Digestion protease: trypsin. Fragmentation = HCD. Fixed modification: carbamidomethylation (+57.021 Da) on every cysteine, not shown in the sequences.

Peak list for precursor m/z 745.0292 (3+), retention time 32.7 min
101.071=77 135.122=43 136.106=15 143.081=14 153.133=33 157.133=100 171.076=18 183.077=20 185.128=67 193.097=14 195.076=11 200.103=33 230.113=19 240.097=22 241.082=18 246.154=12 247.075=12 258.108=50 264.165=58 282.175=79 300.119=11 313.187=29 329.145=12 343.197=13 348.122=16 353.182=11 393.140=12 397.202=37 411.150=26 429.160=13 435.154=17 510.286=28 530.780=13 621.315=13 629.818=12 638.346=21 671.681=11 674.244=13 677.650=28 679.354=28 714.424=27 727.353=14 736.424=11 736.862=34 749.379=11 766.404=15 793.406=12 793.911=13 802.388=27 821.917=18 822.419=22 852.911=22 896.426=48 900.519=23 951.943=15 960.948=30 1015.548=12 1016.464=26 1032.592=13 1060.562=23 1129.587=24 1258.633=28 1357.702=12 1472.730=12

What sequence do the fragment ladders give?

The precursor at m/z 745.0292, charge 3+, has a neutral mass of 2232.066 Da.

Take water plus a proton (19.018) as the start and read the y series from the C-terminus:
y1 153.133: +134.115 = K(+6.02)
y2 282.175: +129.042 = E
y3 397.202: +115.027 = D
y4 510.286: +113.084 = L/I
y5 638.346: +128.060 = Q
y6 766.404: +128.058 = Q
y7 900.519: +134.115 = K(+6.02)
y8 1015.548: +115.029 = D
y9 1129.587: +114.039 = N
y10 1258.633: +129.046 = E
y11 1357.702: +99.069 = V
y12 1472.730: +115.028 = D
From the final y ion to the whole peptide (MH+): 760.34 = an unassigned stretch

Start at 1.007 (a proton) and follow the b series from the N-terminus:
b2 185.128: +184.121 = a mass that would fit A + L/I
b3 313.187: +128.059 = Q

b 313.187 plus y 1472.730 differs from the neutral mass plus two protons by 448.16 = an unassigned stretch

Reading, N- to C-terminus: {184.121}Q{448.16}DVENDK(+6)QQLDEK(+6) (unresolved stretches are given as masses). L is written for L/I.

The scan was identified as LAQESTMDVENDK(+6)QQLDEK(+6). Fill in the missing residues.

The gap of 184.121 is LA, calculated 184.121.
The gap of 448.16 is ESTM, calculated 448.163.
Total: 2232.062 Da calculated, 2232.066 Da from the precursor.

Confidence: secure
Assignments:
| m/z | ion |
|---|---|
| 101.071 | imm(Q) |
| 135.122 | y(1)-H2O |
| 136.106 | y(1)-NH3 |
| 153.133 | y(1) |
| 157.133 | a(2) |
| 185.128 | b(2) |
| 200.103 | internal AQ |
| 230.113 | internal QE-CO |
| 240.097 | internal QE-H2O |
| 247.075 | internal MD |
| 258.108 | internal QE |
| 264.165 | y(2)-H2O |
| 282.175 | y(2) |
| 313.187 | b(3) |
| 329.145 | internal AQE |
| 348.122 | internal TMD |
| 397.202 | y(3) |
| 435.154 | internal STMD |
| 510.286 | y(4) |
| 621.315 | y(5)-NH3 |
| 629.818 | y(10) 2+ |
| 638.346 | y(5) |
| 679.354 | y(11) 2+ |
| 736.862 | y(12) 2+ |
| 749.379 | y(6)-NH3 |
| 766.404 | y(6) |
| 802.388 | y(13) 2+ |
| 852.911 | y(14) 2+ |
| 896.426 | y(15) 2+ |
| 900.519 | y(7) |
| 951.943 | y(16)-H2O 2+ |
| 960.948 | y(16) 2+ |
| 1015.548 | y(8) |
| 1016.464 | y(17)-NH3 2+ |
| 1129.587 | y(9) |
| 1258.633 | y(10) |
| 1357.702 | y(11) |
| 1472.730 | y(12) |